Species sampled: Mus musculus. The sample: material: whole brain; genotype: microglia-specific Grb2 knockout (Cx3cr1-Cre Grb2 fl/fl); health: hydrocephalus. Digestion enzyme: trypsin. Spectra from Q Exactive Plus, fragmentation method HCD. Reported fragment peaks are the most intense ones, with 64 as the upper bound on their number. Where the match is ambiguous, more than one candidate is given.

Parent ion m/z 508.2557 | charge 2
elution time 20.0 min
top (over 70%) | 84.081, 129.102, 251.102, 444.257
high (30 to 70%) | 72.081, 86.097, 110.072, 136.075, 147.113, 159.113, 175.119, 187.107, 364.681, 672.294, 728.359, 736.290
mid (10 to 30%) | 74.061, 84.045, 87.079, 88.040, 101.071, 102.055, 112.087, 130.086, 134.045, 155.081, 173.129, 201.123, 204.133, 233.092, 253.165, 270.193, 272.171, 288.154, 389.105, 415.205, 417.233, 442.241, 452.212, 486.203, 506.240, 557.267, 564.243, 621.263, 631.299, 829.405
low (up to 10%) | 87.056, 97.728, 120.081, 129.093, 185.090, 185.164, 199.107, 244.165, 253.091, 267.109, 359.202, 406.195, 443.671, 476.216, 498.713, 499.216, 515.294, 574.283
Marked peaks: {"147.11": "y1+ +K", "204.13": "y2+ +G", "574.28": "y6+", "631.30": "y7+ +G", "728.36": "y8+ +P", "364.68": "y8++", "829.41": "y9+ +T", "415.21": "y9++", "187.11": "b2+ +SV", "288.15": "b3+ +T", "129.10": "y1-H2O+", "130.09": "y1-NH3+", "406.20": "y9-H2O++", "159.11": "a2+", "72.08": "Imm-V", "74.06": "Imm-T", "84.05": "Imm-E-H2O", "84.08": "Imm-K-NH3", "102.06": "Imm-E"}
ID: SVTPGGPSEGK, probability 99%
Monoisotopic mass: 1014.4982 Da | Bonds covered: 6 of 10 | Protein match: FERM and PDZ domain-containing protein 4 (Frmpd4, A2AFR3) | Position in protein: 103-113 | Precursor neutral mass: 1014.497 Da
Probably mixed in: DYDDM[Oxidation]SPR, 2+, precursor 507.70. Ions: y1+ 175.12, y2+ 272.17, y3+ 359.20, y4+ 506.24, y5+ 621.26, y6+ 736.29